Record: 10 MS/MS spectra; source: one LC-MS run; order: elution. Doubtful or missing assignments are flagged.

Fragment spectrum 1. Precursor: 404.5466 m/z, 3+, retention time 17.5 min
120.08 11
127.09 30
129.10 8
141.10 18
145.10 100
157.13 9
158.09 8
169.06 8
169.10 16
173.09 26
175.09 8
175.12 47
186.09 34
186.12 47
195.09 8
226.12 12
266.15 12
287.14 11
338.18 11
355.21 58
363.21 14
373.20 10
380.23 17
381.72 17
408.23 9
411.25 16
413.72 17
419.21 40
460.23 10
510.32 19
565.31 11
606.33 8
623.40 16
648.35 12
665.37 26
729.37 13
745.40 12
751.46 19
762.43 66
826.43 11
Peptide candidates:
1) TANVPQT[Dehydrated]VPM[Oxidation]R | 80%
What each peak is: 175.12: y1, 419.21: y3, 729.37: y6, 826.43: y7, 413.72: y7++, 173.09: b2, 287.14: b3, 158.09: y1-NH3, 355.21: y3-CH4SO, 665.37: y6-CH4SO, 762.43: y7-CH4SO, 381.72: y7-CH4SO++, 145.10: a2, 408.23: int(VPQT[Dehydrated])

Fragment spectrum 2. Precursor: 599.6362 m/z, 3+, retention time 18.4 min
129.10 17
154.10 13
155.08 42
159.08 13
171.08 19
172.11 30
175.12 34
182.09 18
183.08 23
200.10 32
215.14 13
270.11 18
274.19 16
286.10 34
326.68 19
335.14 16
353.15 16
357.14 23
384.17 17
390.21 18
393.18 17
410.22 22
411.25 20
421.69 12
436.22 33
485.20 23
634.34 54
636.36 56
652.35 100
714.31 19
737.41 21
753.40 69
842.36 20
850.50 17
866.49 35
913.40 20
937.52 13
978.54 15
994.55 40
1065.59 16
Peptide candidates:
1) QASTDAGTAGALTPQH[Oxidation]VR | 45%
2) QASTDAGTAGALTP[Oxidation]QHVR | 25%
The fragments leave the site open.
What each peak is under the best match: 175.12: y1, 274.19: y2, 652.35: y5, 326.68: y5++, 753.40: y6, 866.49: y7, 937.52: y8, 994.55: y9, 1065.59: y10, 200.10: b2, 410.22: y3-NH3, 182.09: b2-H2O, 183.08: b2-NH3, 270.11: b3-NH3, 485.20: b5-H2O, 714.31: b8-H2O, 842.36: b10-H2O, 913.40: b11-H2O, 172.11: a2, 159.08: int(AS), 215.14: int(LT)

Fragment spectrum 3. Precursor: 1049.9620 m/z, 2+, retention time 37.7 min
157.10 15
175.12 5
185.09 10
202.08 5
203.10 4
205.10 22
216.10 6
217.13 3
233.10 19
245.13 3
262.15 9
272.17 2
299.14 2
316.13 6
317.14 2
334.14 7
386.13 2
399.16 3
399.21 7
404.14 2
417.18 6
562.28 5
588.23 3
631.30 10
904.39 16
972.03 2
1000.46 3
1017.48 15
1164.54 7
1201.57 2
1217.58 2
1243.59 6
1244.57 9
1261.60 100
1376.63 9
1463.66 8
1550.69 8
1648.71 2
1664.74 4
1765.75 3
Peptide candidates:
1) TMTTNSSDPFLN[Ammonia-loss]SGTYHSR | 70%
What each peak is: 175.12: y1, 262.15: y2, 399.21: y3, 562.28: y4, 904.39: y8, 1017.48: y9, 1164.54: y10, 1261.60: y11, 631.30: y11++, 1376.63: y12, 1463.66: y13, 1550.69: y14, 1664.74: y15, 233.10: b2, 334.14: b3, 245.13: y2-NH3, 1000.46: y9-NH3, 1243.59: y11-H2O, 1244.57: y11-NH3, 316.13: b3-H2O, 417.18: b4-H2O, 205.10: a2, 185.09: int(TT-H2O), 202.08: int(NS), 203.10: int(TT), 216.10: int(TN), 404.14: int(NSSD)

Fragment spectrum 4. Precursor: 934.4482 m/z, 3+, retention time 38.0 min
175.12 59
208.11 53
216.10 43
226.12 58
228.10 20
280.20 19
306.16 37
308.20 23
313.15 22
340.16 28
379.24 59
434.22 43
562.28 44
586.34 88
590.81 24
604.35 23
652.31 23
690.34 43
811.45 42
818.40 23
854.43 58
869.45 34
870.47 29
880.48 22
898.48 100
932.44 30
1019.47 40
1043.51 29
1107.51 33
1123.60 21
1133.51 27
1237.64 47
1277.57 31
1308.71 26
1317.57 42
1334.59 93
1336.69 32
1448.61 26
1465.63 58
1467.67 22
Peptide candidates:
1) QPPPLAPQS[Dehydrated]PQGGVMGGSNSNQQQQMR | 85%
Mass error: +3.4 ppm | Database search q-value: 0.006 | Source protein: Transcriptional coactivator YAP1 (YAP1, P46937) | Location: 281-307 | Order not shown by the fragments: Q1-P2, P3-A6, P7-S9, P10-Q11, G17-S18
What each peak is: 175.12: y1, 306.16: y2, 434.22: y3, 562.28: y4, 690.34: y5, 818.40: y6, 932.44: y7, 1019.47: y8, 1133.51: y9, 1277.57: y11, 1334.59: y12, 1465.63: y13, 226.12: b2, 604.35: b6, 898.48: b9, 1123.60: b11, 1237.64: b13, 1336.69: b14, 1317.57: y12-NH3, 1448.61: y13-NH3, 208.11: b2-H2O, 586.34: b6-H2O, 811.45: b8-H2O, 880.48: b9-H2O, 1308.71: a14, 308.20: int(PPL), 340.16: int(PQGG), 379.24: int(PPLA)

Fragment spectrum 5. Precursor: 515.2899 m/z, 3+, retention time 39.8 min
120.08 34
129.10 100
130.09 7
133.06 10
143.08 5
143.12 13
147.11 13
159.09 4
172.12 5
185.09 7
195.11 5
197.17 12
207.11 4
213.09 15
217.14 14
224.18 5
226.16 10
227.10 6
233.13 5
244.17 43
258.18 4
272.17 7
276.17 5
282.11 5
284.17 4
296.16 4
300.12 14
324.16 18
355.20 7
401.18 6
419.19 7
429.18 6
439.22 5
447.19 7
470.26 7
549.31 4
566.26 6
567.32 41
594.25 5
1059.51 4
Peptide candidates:
1) KLPD[Methyl]SFFKPPEPK | 15%
2) KLPDSFFK[Methyl]PPEPK | 10%
3) K[Methyl]LPDSFFKPPEPK | 10%
The fragments leave the site open.
What each peak is under the best match: 147.11: y1, 244.17: y2, 470.26: y4, 567.32: y5, 129.10: y1-H2O, 130.09: y1-NH3, 226.16: y2-H2O, 355.20: y3-H2O, 549.31: y5-H2O, 224.18: b2-H2O, 324.16: int(PPE), 120.08: imm. F

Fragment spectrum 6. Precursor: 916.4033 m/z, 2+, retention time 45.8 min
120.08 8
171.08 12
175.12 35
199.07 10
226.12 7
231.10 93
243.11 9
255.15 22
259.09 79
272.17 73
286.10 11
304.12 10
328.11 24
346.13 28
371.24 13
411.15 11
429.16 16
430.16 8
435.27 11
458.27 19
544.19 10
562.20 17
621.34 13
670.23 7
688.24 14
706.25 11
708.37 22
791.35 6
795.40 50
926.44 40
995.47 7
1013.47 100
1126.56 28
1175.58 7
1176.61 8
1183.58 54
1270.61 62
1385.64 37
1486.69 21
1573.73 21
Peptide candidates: no reliable match

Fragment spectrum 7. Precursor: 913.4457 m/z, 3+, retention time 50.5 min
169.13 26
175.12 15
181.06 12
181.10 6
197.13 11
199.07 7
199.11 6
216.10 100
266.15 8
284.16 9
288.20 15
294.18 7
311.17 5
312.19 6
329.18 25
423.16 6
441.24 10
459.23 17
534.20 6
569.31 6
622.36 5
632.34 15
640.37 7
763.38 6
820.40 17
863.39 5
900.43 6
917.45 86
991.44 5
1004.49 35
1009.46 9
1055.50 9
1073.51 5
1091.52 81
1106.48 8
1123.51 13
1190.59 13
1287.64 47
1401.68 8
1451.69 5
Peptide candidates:
1) SQLPTLEQD[Dehydrated]GGTQNPVSSPGMSQELR | 40%
2) SQLPTLEQDGGT[Dehydrated]QNPVSSPGMSQELR | 40%
3) SQLPTLE[Dehydrated]QDGGTQNPVSSPGMSQELR | 5%
The fragments leave the site open.
Source protein: Transcriptional coactivator YAP1 (YAP1, P46937) | Location: 350-375
What each peak is under the best match: 175.12: y1, 288.20: y2, 632.34: y5, 763.38: y6, 820.40: y7, 917.45: y8, 459.23: y8++, 1004.49: y9, 1091.52: y10, 1190.59: y11, 1287.64: y12, 1401.68: y13, 216.10: b2, 329.18: b3, 640.37: b6, 1451.69: b14, 900.43: y8-NH3, 1073.51: y10-H2O, 199.07: b2-NH3, 311.17: b3-H2O, 622.36: b6-H2O, 169.13: int(PV-CO), 181.10: int(PT-H2O), 197.13: int(PV), 199.11: int(PT), 266.15: int(PVS-H2O), 284.16: int(PVS), 294.18: int(LPT-H2O), 312.19: int(LPT), 441.24: int(PTLE)

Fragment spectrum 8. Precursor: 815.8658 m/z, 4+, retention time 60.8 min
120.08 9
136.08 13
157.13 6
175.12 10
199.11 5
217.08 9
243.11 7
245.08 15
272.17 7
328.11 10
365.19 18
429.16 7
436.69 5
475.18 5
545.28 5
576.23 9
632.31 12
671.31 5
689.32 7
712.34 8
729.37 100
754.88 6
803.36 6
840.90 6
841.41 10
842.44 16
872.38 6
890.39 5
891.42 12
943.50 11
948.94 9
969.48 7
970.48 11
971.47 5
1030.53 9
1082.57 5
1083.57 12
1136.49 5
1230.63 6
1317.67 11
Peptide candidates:
1) TPDDFLNSVDEMDTGDTINQSTLPSQQNR plus a sodium ion in place of a proton (+21.982 Da), site not determined | 90%
Source protein: Transcriptional coactivator YAP1 (YAP1, P46937) | Location: 412-440
What each peak is: 175.12: y1, 545.28: y4, 632.31: y5, 729.37: y6, 365.19: y6++, 943.50: y8, 1030.53: y9, 840.90: y15++, 891.42: y16++, 948.94: y17++, 1136.49: y20++, 199.11: b2, 429.16: b4, 576.23: b5, 689.32: b6, 803.36: b7, 890.39: b8, 712.34: y6-NH3, 671.31: b6-H2O, 872.38: b8-H2O, 217.08: int(DT), 243.11: int(NQ), 245.08: int(DE), 328.11: int(PDD), 475.18: int(PDDF), 120.08: imm. F

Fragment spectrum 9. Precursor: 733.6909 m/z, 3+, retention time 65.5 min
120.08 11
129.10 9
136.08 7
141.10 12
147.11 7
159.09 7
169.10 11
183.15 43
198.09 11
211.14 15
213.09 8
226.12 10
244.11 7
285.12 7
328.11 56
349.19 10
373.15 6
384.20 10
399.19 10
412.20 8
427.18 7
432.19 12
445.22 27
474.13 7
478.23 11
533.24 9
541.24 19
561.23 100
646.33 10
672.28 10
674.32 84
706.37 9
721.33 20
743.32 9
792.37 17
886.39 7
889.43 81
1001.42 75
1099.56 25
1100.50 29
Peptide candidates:
1) QSSFEIPD[Dehydrated]DVPLPAGWEMAK | 25%
2) QSS[Dehydrated]FEIPDDVPLPAGWEMAK | 20%
3) QS[Dehydrated]SFEIPDDVPLPAGWEMAK | 20%
4) QSSFEIPDD[Dehydrated]VPLPAGWEMAK | 15%
The fragments leave the site open.
What each peak is under the best match: 147.11: y1, 349.19: y3, 478.23: y4, 721.33: y6, 792.37: y7, 889.43: y8, 445.22: y8++, 1099.56: y10, 886.39: b8, 1001.42: b9, 1100.50: b10, 129.10: y1-H2O, 198.09: b2-H2O, 285.12: b3-H2O, 432.19: b4-H2O, 561.23: b5-H2O, 674.32: b6-H2O, 141.10: int(PA-CO), 169.10: int(PA), 183.15: int(IP-CO), 211.14: int(IP), 226.12: int(PAG), 244.11: int(GW), 373.15: int(GWE), 412.20: int(PAGW), 541.24: int(PAGWE), 672.28: int(PAGWEM), 120.08: imm. F, 159.09: imm. W

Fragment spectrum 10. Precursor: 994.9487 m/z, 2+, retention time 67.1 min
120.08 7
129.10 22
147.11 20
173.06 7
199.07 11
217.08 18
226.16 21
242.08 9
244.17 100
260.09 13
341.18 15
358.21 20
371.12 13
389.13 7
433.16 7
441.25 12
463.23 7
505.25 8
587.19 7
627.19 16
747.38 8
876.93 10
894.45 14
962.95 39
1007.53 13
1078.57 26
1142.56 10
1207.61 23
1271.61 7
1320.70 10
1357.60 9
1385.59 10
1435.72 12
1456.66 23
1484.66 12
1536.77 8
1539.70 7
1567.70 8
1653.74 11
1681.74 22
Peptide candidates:
1) GDSETDLEALFNAVM[Oxidation]NPK + a sodium ion in place of a proton (+21.982 Da) (site open) | 90%
Source protein: Transcriptional coactivator YAP1 (YAP1, P46937) | Location: 59-76
What each peak is: 147.11: y1, 244.17: y2, 358.21: y3, 505.25: y4, 1271.61: y11, 173.06: b2, 260.09: b3, 389.13: b4, 1385.59: b13, 1484.66: b14, 129.10: y1-H2O, 226.16: y2-H2O, 341.18: y3-NH3, 441.25: y4-CH4SO, 1207.61: y11-CH4SO, 1320.70: y12-CH4SO, 1435.72: y13-CH4SO, 1536.77: y14-CH4SO, 242.08: b3-H2O, 371.12: b4-H2O, 587.19: b6-H2O, 1567.70: b15-CH4SO, 1681.74: b16-CH4SO, 1357.60: a13, 1456.66: a14, 962.95: p-CH4SO++, 199.07: int(SE-H2O), 217.08: int(SE), 433.16: int(DSET), 120.08: imm. F

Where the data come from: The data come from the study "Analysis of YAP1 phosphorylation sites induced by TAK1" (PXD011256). Sampled organism(s): Homo sapiens. Sample conditions: strain: HEK293T; material: cells; genotype: Flag-YAP with HA-TAK1 overexpression; extract: anti-Flag immunoprecipitate (YAP). Proteins were subjected to digestion with trypsin. Acquired on LTQ Orbitrap Elite with HCD.